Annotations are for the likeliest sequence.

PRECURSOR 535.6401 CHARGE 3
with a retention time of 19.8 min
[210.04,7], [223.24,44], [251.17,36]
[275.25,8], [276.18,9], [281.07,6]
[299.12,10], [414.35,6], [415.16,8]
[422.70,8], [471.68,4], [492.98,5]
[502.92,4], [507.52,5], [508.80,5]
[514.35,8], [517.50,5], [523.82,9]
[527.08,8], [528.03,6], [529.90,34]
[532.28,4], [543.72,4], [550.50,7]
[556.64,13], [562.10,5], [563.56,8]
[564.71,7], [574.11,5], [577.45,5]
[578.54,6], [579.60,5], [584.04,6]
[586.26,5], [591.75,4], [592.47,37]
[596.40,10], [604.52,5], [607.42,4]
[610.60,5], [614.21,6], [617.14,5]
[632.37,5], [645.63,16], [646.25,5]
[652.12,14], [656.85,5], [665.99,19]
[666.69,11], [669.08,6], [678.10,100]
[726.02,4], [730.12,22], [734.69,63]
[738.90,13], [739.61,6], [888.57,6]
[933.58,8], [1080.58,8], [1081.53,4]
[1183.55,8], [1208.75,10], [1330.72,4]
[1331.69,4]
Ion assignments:
275.25  y2 +KK
550.50  y5 +GAF
888.57  y9
596.40  y11(2+) +FR
678.10  y12(2+) +Y
734.69  y13(2+) +L
251.17  b2 +HL
414.35  b3 +Y
471.68  b8(2+)
556.64  b10(2+) +IG
1183.55  b11 +A
592.47  b11(2+)
1330.72  b12 +F
665.99  b12(2+)
730.12  b13(2+) +K
532.28  y5-18
223.24  a2
529.90  precursor-18(3+)
1331.69  b12 M+1
Best hit: HLYFRPAGIGAFKK 0.99
Mods: none | Theoretical neutral mass: 1603.8987 Da | Backbone bonds with an ion: 10 of 13 | Protein match: Small ribosomal subunit protein eS19 (rps-19, O18650) | Location: 64-77 | Taxon: Caenorhabditis elegans | Residues the ladder does not order: F4-R5, P6-G8

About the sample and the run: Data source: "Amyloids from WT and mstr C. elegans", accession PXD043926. The analysed material came from Caenorhabditis elegans. Young adult worms homogenized in NP-40 lysis buffer, Benzonase-treated; insoluble pellet washed, amyloids recovered in water washes and salted out with 200 mM NaCl; trypsin and chymotrypsin digestion; Orbitrap Fusion Lumos LC-MS/MS. Experimental condition: strain: N2; genotype: wild type; material: whole worms; time: young adult; extract: amyloid enrichment (water-recovered, NaCl-precipitated insoluble fraction). Enzymatic digestion was performed using trypsin. Peptides were fragmented with HCD and the spectra were recorded on Orbitrap Fusion Lumos. MS2 resolution: low (0.5 m/z tolerance).